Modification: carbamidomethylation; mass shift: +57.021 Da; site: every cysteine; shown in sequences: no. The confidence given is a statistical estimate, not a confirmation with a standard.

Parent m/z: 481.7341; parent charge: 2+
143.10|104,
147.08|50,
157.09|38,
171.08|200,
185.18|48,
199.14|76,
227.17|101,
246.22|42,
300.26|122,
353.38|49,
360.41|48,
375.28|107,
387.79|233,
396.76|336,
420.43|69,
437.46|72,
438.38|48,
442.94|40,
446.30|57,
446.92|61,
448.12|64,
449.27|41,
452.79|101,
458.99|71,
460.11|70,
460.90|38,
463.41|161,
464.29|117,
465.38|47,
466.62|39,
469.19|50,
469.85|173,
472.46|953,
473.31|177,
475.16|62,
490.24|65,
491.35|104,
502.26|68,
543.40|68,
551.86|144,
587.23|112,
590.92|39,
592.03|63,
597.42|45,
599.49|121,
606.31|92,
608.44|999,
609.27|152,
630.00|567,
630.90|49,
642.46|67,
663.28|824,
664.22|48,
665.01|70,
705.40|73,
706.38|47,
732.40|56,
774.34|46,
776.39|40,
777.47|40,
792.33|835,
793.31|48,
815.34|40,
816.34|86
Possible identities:
1. GLEGDMNVK	very strong, 99%
Formula: C39H67N11O15S
Precursor error: -0.2 ppm
Intensity explained: 45%
Order not shown by the fragments: G1-L2, M6-N7
Marked peaks:
143.10|104 "a2",
147.08|50 "y1",
157.09|38 "?",
171.08|200 "b2",
185.18|48 "?",
199.14|76 "?",
227.17|101 "?",
246.22|42 "y2",
300.26|122 "b3",
353.38|49 "?",
360.41|48 "?",
375.28|107 "?",
387.79|233 "y7-H2O++",
396.76|336 "y7++",
420.43|69 "?",
437.46|72 "?",
438.38|48 "?",
442.94|40 "?",
446.30|57 "?",
446.92|61 "?",
448.12|64 "?",
449.27|41 "?",
452.79|101 "?",
458.99|71 "?",
460.11|70 "?",
460.90|38 "?",
463.41|161 "?",
464.29|117 "?",
465.38|47 "?",
466.62|39 "?",
469.19|50 "?",
469.85|173 "?",
472.46|953 "precursor-H2O++",
473.31|177 "?",
475.16|62 "?",
490.24|65 "?",
491.35|104 "y4",
502.26|68 "?",
543.40|68 "?",
551.86|144 "?",
587.23|112 "?",
590.92|39 "?",
592.03|63 "?",
597.42|45 "?",
599.49|121 "?",
606.31|92 "y5",
608.44|999 "?",
609.27|152 "?",
630.00|567 "?",
630.90|49 "?",
642.46|67 "?",
663.28|824 "y6",
664.22|48 "y6 13C",
665.01|70 "?",
705.40|73 "?",
706.38|47 "?",
732.40|56 "?",
774.34|46 "y7-H2O",
776.39|40 "?",
777.47|40 "?",
792.33|835 "y7",
793.31|48 "y7 13C",
815.34|40 "?",
816.34|86 "b8"

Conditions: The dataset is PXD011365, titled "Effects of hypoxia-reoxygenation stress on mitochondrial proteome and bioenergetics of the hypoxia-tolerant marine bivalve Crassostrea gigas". The origin of the sample is Magallana gigas. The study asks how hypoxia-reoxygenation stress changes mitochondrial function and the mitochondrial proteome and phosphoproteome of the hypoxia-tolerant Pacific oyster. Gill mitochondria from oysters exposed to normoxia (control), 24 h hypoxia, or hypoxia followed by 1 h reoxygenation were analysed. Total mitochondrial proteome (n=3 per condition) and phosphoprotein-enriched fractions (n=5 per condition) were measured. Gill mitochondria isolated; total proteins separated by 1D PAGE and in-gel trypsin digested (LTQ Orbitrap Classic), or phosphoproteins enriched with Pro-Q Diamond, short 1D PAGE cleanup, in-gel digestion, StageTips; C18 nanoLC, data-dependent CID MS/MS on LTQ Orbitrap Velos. Sample details: material: gill mitochondria; extract: phosphoprotein-enriched mitochondrial proteins. Digestion of the proteins employed trypsin. Fragments were measured at unit resolution, so match them within 0.5 m/z.